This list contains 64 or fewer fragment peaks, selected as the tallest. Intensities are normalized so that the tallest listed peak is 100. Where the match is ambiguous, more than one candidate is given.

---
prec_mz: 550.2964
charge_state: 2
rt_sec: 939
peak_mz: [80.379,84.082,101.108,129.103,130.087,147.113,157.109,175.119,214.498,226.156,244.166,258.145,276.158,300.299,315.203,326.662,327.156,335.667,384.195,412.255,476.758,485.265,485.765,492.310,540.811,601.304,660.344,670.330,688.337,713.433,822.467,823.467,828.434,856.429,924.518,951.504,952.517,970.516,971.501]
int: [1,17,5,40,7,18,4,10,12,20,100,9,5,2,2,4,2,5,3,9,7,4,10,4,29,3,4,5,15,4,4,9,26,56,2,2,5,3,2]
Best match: RGASAASSPAPK
Chance of being right: 90%
PTMs: none
Calculated mass: 1098.5782 Da
Precursor error: +0.1 ppm
Matched intensity: 71%
Bond coverage: 5 of 11
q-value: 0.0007
Order not fixed by the main ion series: R1-S7
What each peak is:
84.082,imm(K-17)
101.108,imm(K)
129.103,y1-18
130.087,y1-17
147.113,y1
226.156,y2-18
244.166,y2
315.203,y3
335.667,b8-18^2+
384.195,b9-18^2+
412.255,y4
601.304,b7
660.344,a8
670.330,b8-18
688.337,b8
828.434,a10
856.429,b10

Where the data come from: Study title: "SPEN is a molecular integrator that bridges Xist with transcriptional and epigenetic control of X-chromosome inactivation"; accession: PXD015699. Source species: Mus musculus. Sample details: material: nuclear extract; extract: GFP-trap immunoprecipitate. The protease here was trypsin. Instrument: Q Exactive HF-X; fragmentation: HCD.